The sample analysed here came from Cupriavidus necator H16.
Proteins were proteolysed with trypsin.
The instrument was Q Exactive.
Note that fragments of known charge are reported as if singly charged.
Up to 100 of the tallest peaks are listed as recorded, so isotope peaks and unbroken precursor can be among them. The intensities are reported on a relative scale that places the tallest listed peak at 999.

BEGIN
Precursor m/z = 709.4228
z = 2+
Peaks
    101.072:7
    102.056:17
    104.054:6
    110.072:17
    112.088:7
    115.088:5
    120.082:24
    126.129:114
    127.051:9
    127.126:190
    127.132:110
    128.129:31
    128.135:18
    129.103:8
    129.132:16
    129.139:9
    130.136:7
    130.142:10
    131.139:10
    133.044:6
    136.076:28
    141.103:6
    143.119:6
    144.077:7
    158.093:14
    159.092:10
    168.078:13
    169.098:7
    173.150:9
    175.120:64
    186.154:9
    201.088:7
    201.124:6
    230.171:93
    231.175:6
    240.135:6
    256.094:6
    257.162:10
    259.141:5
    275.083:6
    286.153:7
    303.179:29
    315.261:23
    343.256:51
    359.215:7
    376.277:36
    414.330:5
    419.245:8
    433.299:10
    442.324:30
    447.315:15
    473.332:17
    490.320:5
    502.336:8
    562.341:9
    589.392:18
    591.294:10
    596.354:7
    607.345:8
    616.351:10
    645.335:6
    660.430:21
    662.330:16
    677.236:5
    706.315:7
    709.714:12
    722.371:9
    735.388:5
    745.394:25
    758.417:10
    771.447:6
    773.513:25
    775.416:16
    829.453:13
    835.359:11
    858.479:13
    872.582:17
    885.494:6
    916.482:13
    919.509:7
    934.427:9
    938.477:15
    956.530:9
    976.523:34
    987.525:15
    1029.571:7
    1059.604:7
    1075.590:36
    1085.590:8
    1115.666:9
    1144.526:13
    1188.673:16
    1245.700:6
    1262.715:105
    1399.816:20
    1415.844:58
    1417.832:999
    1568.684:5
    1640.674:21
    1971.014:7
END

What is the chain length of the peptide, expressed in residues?
The peptide is 11 residues long.

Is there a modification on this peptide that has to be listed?
Yes, the following: a TMT 6/10/11-plex tag on the N-terminus.

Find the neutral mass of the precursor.
Computed: 1416.831 Da. Method: (m/z − 1.00728) × 2.

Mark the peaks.
102.056: imm E
112.088: imm R-NH3
120.082: imm F
126.129: reporter
127.126: reporter
127.132: reporter
128.129: reporter
128.135: reporter
129.132: reporter
129.139: reporter
130.136: reporter
130.142: reporter
131.139: reporter
158.093: y1-NH3
175.120: y1
230.171: tag ion
231.175: tag ion isotope
286.153: y3-NH3
303.179: y3
315.261: a1
343.256: b1
414.330: a2
442.324: b2
589.392: b3
645.335: y6
660.430: b4
758.417: y7
773.513: b5
829.453: y8
872.582: b6
976.523: y9
1075.590: y10
1115.666: b8
1417.832: precursor

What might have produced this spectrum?
(+229.16)-LVFALVNEGAR
Confidence in the match: 0.99

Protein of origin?
3-hydroxyacyl-CoA dehydrogenase (H16_A1526, Q0KBG3), residues 607 to 617.

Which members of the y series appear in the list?
y1, y3, y6, y7, y8, y9 and y10.

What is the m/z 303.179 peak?
m/z 303.179 = y3; the last 3 residues (GAR), charge 1+.